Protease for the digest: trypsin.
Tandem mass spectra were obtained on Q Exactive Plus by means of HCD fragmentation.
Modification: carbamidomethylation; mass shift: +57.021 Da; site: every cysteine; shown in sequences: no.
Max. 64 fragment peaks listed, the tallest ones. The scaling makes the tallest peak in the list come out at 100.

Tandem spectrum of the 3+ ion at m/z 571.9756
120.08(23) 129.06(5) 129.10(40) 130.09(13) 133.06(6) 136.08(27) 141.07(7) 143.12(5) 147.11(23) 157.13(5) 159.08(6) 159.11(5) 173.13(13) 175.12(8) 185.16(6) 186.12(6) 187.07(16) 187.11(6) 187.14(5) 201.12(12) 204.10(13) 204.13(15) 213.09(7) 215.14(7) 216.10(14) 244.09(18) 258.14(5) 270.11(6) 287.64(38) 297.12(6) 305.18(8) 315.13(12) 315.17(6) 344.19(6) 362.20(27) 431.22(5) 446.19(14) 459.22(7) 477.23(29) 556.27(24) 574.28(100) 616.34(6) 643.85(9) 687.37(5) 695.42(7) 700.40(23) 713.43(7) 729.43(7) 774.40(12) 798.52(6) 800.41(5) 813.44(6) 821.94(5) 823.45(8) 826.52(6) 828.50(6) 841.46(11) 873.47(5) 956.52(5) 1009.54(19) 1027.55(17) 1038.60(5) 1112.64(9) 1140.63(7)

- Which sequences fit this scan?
  - ADQLVRGTVSLPN[Deamidated]GTGK, probability 99%

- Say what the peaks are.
  129.10,y1-H2O
130.09,y1-NH3
147.11,y1
159.08,a2
173.13,int(TV-CO)
186.12,y2-H2O
187.07,b2
187.11,y2-NH3
201.12,int(TV)
204.13,y2
213.09,int(PN[Deamidated])
216.10,int(GTG)
244.09,int(DQ)
258.14,int(GTV)
270.11,int(PN[Deamidated]G)
287.64,y6++
297.12,b3-H2O
305.18,y3
315.13,b3
344.19,y4-H2O
362.20,y4
459.22,y5-H2O
477.23,y5
556.27,y6-H2O
574.28,y6
643.85,y13++
687.37,y7
700.40,y14++
774.40,y8
821.94,y16++
841.46,b8
873.47,y9
1009.54,b10-H2O
1027.55,b10
1112.64,a11
1140.63,b11

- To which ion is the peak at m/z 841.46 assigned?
  The peak at m/z 841.46 is assigned to b8, which represents the first 8 residues (ADQLVRGT), charge 1+.